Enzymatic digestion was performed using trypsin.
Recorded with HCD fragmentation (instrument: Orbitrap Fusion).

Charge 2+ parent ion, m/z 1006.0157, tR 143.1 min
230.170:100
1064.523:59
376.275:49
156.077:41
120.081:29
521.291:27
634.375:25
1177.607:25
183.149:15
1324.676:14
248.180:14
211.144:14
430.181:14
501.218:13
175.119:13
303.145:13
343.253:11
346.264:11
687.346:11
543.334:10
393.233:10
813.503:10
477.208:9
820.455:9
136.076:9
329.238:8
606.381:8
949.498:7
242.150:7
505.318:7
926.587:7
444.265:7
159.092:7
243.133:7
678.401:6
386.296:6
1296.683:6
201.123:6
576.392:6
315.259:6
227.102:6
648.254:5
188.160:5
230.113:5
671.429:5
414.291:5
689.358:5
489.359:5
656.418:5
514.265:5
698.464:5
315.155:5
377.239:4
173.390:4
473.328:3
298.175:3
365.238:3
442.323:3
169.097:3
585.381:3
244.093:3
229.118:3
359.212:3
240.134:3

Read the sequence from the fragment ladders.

Since the precursor at m/z 1006.0157 has charge 2+, its neutral mass is 2010.017 Da.

Stepping through the y ions from the C-terminus, beginning from water plus a proton (19.018):
y1 156.077: +137.059 = H
y2 303.145: +147.068 = F
y4 477.208: +174.063 = perhaps A + C, or S + S (order unknown)
y6 687.346: +210.138 = perhaps L/I + P (order unknown)
MH+ - last y ion: 1323.68 = residues not identified by this step

From a start of one proton (1.007), the b ions read from the N-terminal end:
b1 393.233: +392.226 = Y with the terminal +229.16
b2 521.291: +128.058 = Q
b3 634.375: +113.084 = L/I
b4 820.455: +186.080 = W
b5 949.498: +129.043 = E
b6 1064.523: +115.025 = D
b7 1177.607: +113.084 = L/I
b8 1324.676: +147.069 = F

Reading, N- to C-terminus: (tmt)-YQLWEDLF<gap 210.138><gap 174.063>FH (unresolved stretches are given as masses). L stands for leucine or isoleucine, which have the same mass.

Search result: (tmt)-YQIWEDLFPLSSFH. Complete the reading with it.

210.138: PL, 210.137 by calculation
174.063: SS, 174.064 by calculation
Calculated mass 2010.009 Da; observed 2010.017 Da.

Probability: 99%
Assignments: 120.08 [Imm-F], 136.08 [Imm-Y], 156.08 [y1+], 159.09 [Imm-W], 183.15 [PL-CO internal], 201.12 [LS internal], 211.14 [PL internal], 229.12 [DL internal], 230.17 [whole tag], 242.15 [QI internal], 298.18 [PLS internal], 303.15 [y2+], 365.24 [a1+], 393.23 [b1+], 477.21 [y4+], 521.29 [b2+], 606.38 [a3+], 634.38 [b3+], 687.35 [y6+], 820.46 [b4+], 949.50 [b5+], 1064.52 [b6+], 1177.61 [b7+], 1296.68 [a8+], 1324.68 [b8+]